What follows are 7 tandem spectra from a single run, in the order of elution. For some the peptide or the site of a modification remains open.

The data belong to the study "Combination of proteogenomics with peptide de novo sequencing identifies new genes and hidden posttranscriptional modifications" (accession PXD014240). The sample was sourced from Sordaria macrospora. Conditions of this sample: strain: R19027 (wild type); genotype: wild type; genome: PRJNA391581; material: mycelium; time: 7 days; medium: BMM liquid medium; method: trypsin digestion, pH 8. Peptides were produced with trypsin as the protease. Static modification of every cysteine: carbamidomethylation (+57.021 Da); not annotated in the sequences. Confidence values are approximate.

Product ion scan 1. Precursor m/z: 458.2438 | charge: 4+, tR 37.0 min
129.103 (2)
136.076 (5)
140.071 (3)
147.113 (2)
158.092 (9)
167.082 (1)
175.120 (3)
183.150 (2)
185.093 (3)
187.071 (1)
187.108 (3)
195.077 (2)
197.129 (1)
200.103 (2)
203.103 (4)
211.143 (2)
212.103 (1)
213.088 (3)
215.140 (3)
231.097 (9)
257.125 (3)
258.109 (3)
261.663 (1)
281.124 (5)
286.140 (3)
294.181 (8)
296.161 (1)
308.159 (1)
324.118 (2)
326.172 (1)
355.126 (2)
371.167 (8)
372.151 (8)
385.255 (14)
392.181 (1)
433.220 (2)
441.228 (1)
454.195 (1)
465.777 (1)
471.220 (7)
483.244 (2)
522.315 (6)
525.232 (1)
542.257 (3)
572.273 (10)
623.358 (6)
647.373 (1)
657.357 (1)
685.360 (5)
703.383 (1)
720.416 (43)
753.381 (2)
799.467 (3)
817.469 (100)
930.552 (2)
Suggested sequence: no reliable match
Neutral mass: 1828.946 Da

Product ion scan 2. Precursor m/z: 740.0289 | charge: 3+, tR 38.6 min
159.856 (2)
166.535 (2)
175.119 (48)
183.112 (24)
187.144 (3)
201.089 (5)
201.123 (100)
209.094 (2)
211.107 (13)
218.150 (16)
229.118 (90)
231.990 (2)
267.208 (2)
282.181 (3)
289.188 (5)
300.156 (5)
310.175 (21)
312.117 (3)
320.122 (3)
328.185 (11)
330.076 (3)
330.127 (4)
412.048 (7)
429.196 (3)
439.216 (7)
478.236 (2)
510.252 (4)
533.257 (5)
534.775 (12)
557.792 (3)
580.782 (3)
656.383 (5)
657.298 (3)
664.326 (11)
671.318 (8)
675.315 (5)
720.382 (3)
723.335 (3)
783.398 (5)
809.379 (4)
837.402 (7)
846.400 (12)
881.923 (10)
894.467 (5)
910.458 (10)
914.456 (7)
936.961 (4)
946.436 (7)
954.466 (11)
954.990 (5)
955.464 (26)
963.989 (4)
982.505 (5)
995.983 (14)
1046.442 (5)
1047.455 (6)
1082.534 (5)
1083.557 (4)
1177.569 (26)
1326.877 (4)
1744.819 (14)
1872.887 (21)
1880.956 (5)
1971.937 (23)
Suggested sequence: EVVEAELVGDGERDELM(+15.99)RR (highly likely, 90%)
Molecular formula: C90H152N28O35S | Intensity explained: 60% | Bonds covered: 6 of 18 | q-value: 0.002 | Neutral mass: 2217.065 Da
Peak annotations: y1 at 175.119; y5 at 720.382; y9 at 1177.569; y11++ at 675.315; b2 at 229.118; b3 at 328.185; y5-CH4SO at 656.383; y9-NH3++ at 580.782; y14-NH3++ at 837.402; y15-NH3 at 1744.819; y16-H2O at 1872.887; y17-H2O at 1971.937; b2-H2O at 211.107; b3-H2O at 310.175; b4-H2O at 439.216; b5-H2O at 510.252; a2 at 201.123; internal EA at 201.089; internal VEA at 300.156; internal EAE-H2O at 312.117; internal EAE at 330.127; internal VEAE at 429.196

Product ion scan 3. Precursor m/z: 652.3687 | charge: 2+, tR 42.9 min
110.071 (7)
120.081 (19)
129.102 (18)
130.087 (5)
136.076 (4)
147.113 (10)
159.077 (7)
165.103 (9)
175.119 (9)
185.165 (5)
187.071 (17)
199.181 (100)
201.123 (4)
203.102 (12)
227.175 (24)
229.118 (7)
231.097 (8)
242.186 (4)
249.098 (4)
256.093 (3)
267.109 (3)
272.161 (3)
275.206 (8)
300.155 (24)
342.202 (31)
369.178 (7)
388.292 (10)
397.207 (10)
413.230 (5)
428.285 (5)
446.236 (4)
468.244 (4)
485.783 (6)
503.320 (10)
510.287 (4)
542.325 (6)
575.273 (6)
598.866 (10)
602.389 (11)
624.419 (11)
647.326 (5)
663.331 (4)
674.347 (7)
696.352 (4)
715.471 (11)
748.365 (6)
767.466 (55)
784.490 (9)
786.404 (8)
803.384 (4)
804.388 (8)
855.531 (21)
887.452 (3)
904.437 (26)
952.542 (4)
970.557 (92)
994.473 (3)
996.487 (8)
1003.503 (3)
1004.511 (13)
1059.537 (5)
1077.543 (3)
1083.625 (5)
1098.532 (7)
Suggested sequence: none found
Neutral mass: 1302.723 Da

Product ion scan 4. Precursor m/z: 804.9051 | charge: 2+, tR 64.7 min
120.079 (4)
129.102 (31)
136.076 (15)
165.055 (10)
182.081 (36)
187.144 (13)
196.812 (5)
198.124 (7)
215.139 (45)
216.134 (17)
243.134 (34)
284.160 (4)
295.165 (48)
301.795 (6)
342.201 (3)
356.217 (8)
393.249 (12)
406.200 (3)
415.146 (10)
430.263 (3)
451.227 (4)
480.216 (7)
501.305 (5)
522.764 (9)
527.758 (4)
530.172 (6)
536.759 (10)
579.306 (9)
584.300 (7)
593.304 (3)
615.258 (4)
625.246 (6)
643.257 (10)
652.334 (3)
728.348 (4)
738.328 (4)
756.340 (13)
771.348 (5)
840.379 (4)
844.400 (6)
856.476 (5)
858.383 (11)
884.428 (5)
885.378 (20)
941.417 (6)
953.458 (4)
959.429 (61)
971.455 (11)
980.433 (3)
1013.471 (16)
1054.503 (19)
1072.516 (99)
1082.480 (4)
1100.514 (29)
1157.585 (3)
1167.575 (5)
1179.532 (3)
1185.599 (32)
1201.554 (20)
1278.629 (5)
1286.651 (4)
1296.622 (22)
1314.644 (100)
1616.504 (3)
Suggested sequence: none found
Neutral mass: 1607.796 Da

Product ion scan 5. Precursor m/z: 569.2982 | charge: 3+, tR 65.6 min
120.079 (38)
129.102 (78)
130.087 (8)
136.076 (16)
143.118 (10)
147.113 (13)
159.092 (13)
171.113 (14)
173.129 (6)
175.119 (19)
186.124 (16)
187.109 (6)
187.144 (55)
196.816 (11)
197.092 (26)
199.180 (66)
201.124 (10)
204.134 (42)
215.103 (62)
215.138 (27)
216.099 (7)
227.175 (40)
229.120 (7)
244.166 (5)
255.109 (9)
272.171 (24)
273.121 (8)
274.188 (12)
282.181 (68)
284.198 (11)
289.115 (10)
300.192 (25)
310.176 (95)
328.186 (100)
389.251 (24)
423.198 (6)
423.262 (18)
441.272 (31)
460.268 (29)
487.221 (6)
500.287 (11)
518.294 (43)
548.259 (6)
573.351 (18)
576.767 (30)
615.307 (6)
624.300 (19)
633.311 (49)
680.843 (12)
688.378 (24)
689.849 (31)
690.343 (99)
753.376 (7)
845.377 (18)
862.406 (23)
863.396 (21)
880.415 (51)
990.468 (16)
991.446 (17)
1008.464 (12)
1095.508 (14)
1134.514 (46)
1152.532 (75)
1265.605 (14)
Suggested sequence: unknown
Neutral mass: 1704.873 Da

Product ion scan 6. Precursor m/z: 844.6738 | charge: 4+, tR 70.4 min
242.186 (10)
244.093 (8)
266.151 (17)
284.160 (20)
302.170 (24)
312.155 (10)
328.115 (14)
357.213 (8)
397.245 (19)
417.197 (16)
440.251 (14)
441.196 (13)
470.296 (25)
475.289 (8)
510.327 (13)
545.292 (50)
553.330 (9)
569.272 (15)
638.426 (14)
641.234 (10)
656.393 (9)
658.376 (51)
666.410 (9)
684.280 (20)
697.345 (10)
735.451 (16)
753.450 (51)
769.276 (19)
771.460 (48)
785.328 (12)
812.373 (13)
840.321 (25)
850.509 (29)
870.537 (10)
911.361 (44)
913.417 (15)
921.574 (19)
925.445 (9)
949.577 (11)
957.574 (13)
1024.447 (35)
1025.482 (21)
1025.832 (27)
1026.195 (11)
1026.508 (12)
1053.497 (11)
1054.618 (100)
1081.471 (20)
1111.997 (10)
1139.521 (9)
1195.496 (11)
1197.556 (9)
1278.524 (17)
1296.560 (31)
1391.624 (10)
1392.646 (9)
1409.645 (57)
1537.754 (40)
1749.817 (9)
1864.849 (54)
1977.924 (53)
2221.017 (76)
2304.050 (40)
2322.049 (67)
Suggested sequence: unknown
Neutral mass: 3374.666 Da

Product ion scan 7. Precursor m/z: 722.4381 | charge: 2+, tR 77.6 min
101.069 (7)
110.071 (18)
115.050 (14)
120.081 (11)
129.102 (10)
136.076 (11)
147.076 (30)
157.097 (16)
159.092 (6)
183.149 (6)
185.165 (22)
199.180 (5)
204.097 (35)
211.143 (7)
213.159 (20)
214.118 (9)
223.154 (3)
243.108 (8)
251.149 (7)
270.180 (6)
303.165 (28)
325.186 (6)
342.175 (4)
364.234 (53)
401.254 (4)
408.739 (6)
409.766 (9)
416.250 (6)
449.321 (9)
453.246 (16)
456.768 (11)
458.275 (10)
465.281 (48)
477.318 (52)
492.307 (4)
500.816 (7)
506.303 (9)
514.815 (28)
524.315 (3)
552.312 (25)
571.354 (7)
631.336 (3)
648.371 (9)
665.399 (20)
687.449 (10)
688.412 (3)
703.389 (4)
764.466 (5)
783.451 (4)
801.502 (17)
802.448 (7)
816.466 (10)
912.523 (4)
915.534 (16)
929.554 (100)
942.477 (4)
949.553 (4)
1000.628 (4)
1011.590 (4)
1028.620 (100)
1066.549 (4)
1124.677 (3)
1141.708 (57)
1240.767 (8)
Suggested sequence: NLAPRVLKLYEK (less likely, 35%)
Neutral mass: 1442.862 Da
Peak annotations: y4 at 552.312; b7 at 764.466; y1-H2O at 129.102; imm(Y) at 136.076